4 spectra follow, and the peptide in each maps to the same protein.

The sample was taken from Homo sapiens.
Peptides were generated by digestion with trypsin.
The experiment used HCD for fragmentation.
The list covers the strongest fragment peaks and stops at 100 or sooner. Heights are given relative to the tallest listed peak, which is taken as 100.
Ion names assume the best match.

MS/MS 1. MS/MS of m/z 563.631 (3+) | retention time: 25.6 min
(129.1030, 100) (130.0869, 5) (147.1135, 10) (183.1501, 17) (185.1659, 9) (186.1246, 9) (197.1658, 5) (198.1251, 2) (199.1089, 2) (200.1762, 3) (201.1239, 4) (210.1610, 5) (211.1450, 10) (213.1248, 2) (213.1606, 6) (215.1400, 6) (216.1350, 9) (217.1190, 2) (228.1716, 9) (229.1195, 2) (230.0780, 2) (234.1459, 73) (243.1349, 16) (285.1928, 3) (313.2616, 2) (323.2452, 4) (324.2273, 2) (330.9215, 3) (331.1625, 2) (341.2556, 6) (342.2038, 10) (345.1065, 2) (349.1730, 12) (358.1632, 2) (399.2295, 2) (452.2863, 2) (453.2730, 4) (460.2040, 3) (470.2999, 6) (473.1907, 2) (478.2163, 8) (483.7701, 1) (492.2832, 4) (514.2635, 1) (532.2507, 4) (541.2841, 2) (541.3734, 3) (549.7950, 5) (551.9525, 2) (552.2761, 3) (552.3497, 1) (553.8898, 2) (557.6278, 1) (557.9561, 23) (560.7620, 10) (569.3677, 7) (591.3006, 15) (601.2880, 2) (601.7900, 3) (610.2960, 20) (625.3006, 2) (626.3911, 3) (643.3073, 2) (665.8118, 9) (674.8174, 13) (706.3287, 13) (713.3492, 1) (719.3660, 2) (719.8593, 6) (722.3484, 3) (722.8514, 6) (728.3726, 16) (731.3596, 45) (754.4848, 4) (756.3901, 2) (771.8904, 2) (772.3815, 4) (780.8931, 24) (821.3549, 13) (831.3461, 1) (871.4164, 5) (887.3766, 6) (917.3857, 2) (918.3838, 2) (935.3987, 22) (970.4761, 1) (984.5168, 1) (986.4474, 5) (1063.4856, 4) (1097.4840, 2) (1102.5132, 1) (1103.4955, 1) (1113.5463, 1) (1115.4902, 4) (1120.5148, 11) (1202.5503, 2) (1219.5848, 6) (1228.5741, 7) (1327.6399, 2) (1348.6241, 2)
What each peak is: 147.11 -> y1, 234.15 -> y2, 349.17 -> y3, 478.22 -> y4, 591.30 -> y5, 706.33 -> y6, 821.35 -> y7, 935.40 -> y8, 1063.49 -> y9, 532.25 -> y9(2+), 1120.51 -> y10, 560.76 -> y10(2+), 1219.58 -> y11, 610.30 -> y11(2+), 1348.62 -> y12, 674.82 -> y12(2+), 731.36 -> y13(2+), 780.89 -> y14(2+), 228.17 -> b2, 341.26 -> b3, 470.30 -> b4, 569.37 -> b5, 626.39 -> b6, 754.48 -> b7, 492.28 -> b9(2+), 549.80 -> b10(2+), 728.37 -> b13(2+), 771.89 -> b14(2+), 129.10 -> y1-H2O, 130.09 -> y1-NH3, 216.14 -> y2-H2O, 217.12 -> y2-NH3, 331.16 -> y3-H2O, 460.20 -> y4-H2O, 917.39 -> y8-H2O, 1102.51 -> y10-H2O, 1103.50 -> y10-NH3, 1202.55 -> y11-NH3, 601.29 -> y11-H2O(2+), 665.81 -> y12-H2O(2+), 722.35 -> y13-H2O(2+), 722.85 -> y13-NH3(2+), 772.38 -> y14-NH3(2+), 210.16 -> b2-H2O, 211.15 -> b2-NH3, 323.25 -> b3-H2O, 324.23 -> b3-NH3, 452.29 -> b4-H2O, 453.27 -> b4-NH3, 483.77 -> b9-NH3(2+), 541.28 -> b10-NH3(2+), 719.37 -> b13-H2O(2+), 719.86 -> b13-NH3(2+), 200.18 -> a2, 313.26 -> a3, 541.37 -> a5, 557.63 -> prec-H2O(3+), 557.96 -> prec-NH3(3+), 185.17 -> int. VI-CO, 186.12 -> int. GK, 201.12 -> int. EV-CO, 213.16 -> int. VI, 215.14 -> int. IE-CO, 229.12 -> int. EV, 230.08 -> int. ND, 243.13 -> int. IE, 285.19 -> int. VGK, 342.20 -> int. VIE, 345.11 -> int. NDD, 358.16 -> int. DLE, 473.19 -> int. DDLE, 601.79 -> y11-H2O(2+) iso1
Possible peptides:
1. KVIEVGKNDDLEDSK (prob. 99%)

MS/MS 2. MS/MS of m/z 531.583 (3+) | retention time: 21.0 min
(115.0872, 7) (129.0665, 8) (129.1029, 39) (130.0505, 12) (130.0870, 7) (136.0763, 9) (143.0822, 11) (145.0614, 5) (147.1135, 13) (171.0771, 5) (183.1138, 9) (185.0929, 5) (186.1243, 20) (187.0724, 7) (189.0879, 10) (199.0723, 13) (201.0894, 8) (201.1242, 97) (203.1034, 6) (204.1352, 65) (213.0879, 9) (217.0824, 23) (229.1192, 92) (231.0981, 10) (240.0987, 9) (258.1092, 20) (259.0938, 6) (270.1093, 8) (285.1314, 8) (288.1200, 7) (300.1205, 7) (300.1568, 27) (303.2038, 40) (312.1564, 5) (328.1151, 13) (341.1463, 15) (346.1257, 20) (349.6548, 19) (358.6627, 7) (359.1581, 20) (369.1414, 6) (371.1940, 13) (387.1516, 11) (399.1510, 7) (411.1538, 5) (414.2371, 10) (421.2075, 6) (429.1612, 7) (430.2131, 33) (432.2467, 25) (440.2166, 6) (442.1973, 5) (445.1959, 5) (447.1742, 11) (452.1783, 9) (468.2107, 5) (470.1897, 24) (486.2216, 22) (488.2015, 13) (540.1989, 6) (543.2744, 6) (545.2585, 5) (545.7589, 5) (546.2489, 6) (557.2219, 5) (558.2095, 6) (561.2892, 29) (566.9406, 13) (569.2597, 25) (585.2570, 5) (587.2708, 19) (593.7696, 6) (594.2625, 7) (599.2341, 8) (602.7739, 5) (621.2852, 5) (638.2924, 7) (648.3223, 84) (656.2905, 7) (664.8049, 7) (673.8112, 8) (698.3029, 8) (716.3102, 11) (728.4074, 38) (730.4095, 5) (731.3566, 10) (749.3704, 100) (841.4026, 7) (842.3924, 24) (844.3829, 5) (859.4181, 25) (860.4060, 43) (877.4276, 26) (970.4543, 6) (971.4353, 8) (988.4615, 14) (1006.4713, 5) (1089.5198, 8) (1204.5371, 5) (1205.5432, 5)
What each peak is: 147.11 -> y1, 204.14 -> y2, 303.20 -> y3, 432.25 -> y4, 561.29 -> y5, 648.32 -> y6, 749.37 -> y7, 877.43 -> y8, 1006.47 -> y9, 229.12 -> b2, 300.16 -> b3, 371.19 -> b4, 486.22 -> b5, 587.27 -> b6, 716.31 -> b7, 129.10 -> y1-H2O, 130.09 -> y1-NH3, 186.12 -> y2-H2O, 414.24 -> y4-H2O, 543.27 -> y5-H2O, 731.36 -> y7-H2O, 859.42 -> y8-H2O, 860.41 -> y8-NH3, 430.21 -> y8-H2O(2+), 988.46 -> y9-H2O, 1089.52 -> y10-H2O, 545.26 -> y10-H2O(2+), 1204.54 -> y11-H2O, 602.77 -> y11-H2O(2+), 638.29 -> y12-H2O(2+), 673.81 -> y13-H2O(2+), 468.21 -> b5-H2O, 569.26 -> b6-H2O, 698.30 -> b7-H2O, 201.12 -> a2, 115.09 -> int. AA-CO, 143.08 -> int. AA, 171.08 -> int. TS-H2O, 187.07 -> int. AD, 189.09 -> int. TS, 199.07 -> int. DT-H2O, 201.09 -> int. EA, 203.10 -> int. TE-CO, 213.09 -> int. TE-H2O, 217.08 -> int. DT, 231.10 -> int. TE, 240.10 -> int. EQ-H2O, 258.11 -> int. EQ, 259.09 -> int. EE, 270.11 -> int. ADT-H2O, 288.12 -> int. ADT, 328.12 -> int. DTE-H2O, 341.15 -> int. TEQ-H2O, 346.13 -> int. DTE, 359.16 -> int. TEQ, 387.15 -> int. EAAD, 445.20 -> int. SEEV, 447.17 -> int. TSEE, 545.76 -> y10-H2O(2+) iso1, 1205.54 -> y11-H2O iso1
Possible peptides:
1. VEAADTEQTSEEVGK (prob. 99%)

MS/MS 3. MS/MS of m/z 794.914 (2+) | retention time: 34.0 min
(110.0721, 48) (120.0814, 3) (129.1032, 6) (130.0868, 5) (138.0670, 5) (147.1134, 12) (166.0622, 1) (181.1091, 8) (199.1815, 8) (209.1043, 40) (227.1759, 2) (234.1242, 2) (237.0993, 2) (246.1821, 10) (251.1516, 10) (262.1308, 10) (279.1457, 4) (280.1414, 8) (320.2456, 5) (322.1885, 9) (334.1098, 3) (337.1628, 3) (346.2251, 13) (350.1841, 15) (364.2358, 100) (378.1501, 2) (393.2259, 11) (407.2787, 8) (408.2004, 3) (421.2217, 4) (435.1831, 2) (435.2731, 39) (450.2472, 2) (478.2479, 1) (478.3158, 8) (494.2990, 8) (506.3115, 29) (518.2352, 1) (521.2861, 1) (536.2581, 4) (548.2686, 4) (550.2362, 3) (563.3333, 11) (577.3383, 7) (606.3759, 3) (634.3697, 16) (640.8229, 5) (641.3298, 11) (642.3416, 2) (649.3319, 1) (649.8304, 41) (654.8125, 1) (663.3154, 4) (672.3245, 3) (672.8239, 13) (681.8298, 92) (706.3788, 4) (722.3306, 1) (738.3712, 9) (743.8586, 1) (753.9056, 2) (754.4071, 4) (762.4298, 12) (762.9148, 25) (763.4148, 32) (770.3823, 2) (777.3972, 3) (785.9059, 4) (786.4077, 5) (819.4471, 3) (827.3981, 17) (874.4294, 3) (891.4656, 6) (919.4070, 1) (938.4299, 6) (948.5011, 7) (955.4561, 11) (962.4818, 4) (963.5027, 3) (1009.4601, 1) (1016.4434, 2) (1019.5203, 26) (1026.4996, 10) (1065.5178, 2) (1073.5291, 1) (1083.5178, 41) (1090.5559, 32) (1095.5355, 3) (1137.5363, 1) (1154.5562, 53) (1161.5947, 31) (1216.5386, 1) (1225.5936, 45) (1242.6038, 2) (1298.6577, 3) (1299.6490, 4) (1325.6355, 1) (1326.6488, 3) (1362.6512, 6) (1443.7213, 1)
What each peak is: 147.11 -> y1, 246.18 -> y2, 494.30 -> y4, 641.33 -> y5, 770.38 -> y6, 827.40 -> y7, 955.46 -> y8, 1026.50 -> y9, 1083.52 -> y10, 1154.56 -> y11, 1225.59 -> y12, 1362.65 -> y13, 681.83 -> y13(2+), 738.37 -> y14(2+), 227.18 -> b2, 364.24 -> b3, 435.27 -> b4, 506.31 -> b5, 563.33 -> b6, 634.37 -> b7, 762.43 -> b8, 819.45 -> b9, 948.50 -> b10, 1095.54 -> b11, 548.27 -> b11(2+), 1242.60 -> b12, 672.32 -> b13(2+), 129.10 -> y1-H2O, 130.09 -> y1-NH3, 577.34 -> y5-CH4SO, 706.38 -> y6-CH4SO, 891.47 -> y8-CH4SO, 938.43 -> y8-NH3, 1009.46 -> y9-NH3, 1019.52 -> y10-CH4SO, 1065.52 -> y10-H2O, 1090.56 -> y11-CH4SO, 1137.54 -> y11-NH3, 1161.59 -> y12-CH4SO, 1298.66 -> y13-CH4SO, 649.83 -> y13-CH4SO(2+), 672.82 -> y13-H2O(2+), 346.23 -> b3-H2O, 1325.64 -> b13-H2O, 663.32 -> b13-H2O(2+), 199.18 -> a2, 407.28 -> a4, 478.32 -> a5, 606.38 -> a7, 762.91 -> prec-CH4SO(2+), 785.91 -> prec-H2O(2+), 786.41 -> prec-NH3(2+), 181.11 -> int. HA-CO, 209.10 -> int. HA, 251.15 -> int. LH, 280.14 -> int. HAA, 322.19 -> int. LHA, 334.11 -> int. GEM[+15.9949], 337.16 -> int. HAAG, 393.23 -> int. LHAA, 110.07 -> immonium H, 120.08 -> immonium F, 763.41 -> prec-CH4SO(2+) iso1
Possible peptides:
1. ILHAAGAQGEM[+15.9949]FTVK (prob. 99%)

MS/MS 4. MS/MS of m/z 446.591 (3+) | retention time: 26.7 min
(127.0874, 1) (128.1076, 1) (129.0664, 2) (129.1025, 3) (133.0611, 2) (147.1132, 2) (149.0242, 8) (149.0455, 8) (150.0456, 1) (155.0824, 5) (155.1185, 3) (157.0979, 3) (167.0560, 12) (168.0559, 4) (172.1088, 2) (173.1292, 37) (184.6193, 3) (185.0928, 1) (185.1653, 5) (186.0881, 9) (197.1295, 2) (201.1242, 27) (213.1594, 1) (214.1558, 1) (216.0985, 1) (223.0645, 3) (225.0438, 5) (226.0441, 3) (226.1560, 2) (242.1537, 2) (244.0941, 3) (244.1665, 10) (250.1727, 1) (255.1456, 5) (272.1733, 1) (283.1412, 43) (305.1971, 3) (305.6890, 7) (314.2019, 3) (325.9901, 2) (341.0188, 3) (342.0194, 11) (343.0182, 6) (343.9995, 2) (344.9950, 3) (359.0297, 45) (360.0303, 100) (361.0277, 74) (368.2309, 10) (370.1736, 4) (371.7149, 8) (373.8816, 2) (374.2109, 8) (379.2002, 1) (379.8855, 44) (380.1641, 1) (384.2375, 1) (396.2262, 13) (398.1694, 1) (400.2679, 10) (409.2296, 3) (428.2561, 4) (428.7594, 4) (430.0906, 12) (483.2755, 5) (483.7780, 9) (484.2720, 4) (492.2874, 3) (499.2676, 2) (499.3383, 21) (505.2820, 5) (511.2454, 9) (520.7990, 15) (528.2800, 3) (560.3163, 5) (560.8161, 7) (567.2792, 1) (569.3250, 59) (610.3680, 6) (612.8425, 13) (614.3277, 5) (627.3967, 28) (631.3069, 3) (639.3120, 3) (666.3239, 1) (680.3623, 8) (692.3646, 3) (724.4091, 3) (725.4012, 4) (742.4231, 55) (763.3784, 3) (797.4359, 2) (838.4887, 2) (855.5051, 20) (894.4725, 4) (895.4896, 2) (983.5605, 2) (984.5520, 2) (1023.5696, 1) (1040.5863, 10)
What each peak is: 147.11 -> y1, 244.17 -> y2, 400.27 -> y3, 499.34 -> y4, 250.17 -> y4(2+), 627.40 -> y5, 314.20 -> y5(2+), 742.42 -> y6, 371.71 -> y6(2+), 855.51 -> y7, 428.26 -> y7(2+), 983.56 -> y8, 492.29 -> y8(2+), 1040.59 -> y9, 520.80 -> y9(2+), 569.33 -> y10(2+), 379.89 -> y10(3+), 612.84 -> y11(2+), 201.12 -> b2, 129.10 -> y1-H2O, 226.16 -> y2-H2O, 610.37 -> y5-NH3, 305.69 -> y5-NH3(2+), 725.40 -> y6-NH3, 838.49 -> y7-NH3, 483.78 -> y8-NH3(2+), 1023.57 -> y9-NH3, 560.82 -> y10-NH3(2+), 173.13 -> a2, 283.14 -> int. PGQ, 370.17 -> int. SPGQ, 384.24 -> int. QVR, 396.23 -> int. PGQI, 499.27 -> int. N[+0.9840]QVR, 639.31 -> int. PGQIN[+0.9840]Q, 428.76 -> y7(2+) iso1
Possible peptides:
1. ISPGQIN[+0.9840]QVRPK (prob. 99%)

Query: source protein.
Protein Mdm4 (MDM4, O15151).

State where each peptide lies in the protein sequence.
ISPGQINQVRPK (19-30), ILHAAGAQGEMFTVK (36-50), VEAADTEQTSEEVGK (255-269), KVIEVGKNDDLEDSK (274-288).

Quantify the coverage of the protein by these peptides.
Together they cover 57 out of 490 residues (12%).